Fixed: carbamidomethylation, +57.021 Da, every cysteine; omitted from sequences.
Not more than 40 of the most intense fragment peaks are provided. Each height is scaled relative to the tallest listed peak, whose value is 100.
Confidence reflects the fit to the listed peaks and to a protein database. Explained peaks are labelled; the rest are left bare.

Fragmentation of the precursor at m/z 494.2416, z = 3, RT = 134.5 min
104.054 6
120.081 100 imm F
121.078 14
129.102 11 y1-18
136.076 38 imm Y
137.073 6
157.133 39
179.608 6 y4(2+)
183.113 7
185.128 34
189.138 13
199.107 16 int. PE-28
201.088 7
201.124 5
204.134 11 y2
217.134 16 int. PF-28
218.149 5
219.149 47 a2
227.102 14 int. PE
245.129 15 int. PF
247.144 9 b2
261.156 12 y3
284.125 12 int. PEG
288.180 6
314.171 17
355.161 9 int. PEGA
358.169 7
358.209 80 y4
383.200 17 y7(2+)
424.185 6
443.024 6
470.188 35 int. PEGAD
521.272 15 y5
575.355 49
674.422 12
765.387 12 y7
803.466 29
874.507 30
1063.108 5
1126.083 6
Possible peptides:
1) FVPEGADPFYPGGK (confidence 90%)
Elemental formula: C71H97N15O20
Calculated monoisotopic mass: 1479.7034 Da
Precursor mass error: -0.3 ppm
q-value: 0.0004
Protein's organism: Physcomitrium patens
Measured neutral mass: 1479.703 Da
Order not shown by the fragments: F1-V2, P3-D7, P8-F9, G13-K14

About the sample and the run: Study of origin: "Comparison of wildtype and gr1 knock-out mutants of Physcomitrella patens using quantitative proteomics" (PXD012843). The sample material stems from Physcomitrium patens. Recorded for this sample: material: protonema; treatment: high light; time: 1 h; mixed genotypes: wild type background (plastid roGFP2 sensor line) and gr1 knockout. Cleaved with trypsin. Recorded with HCD fragmentation (instrument: Q Exactive).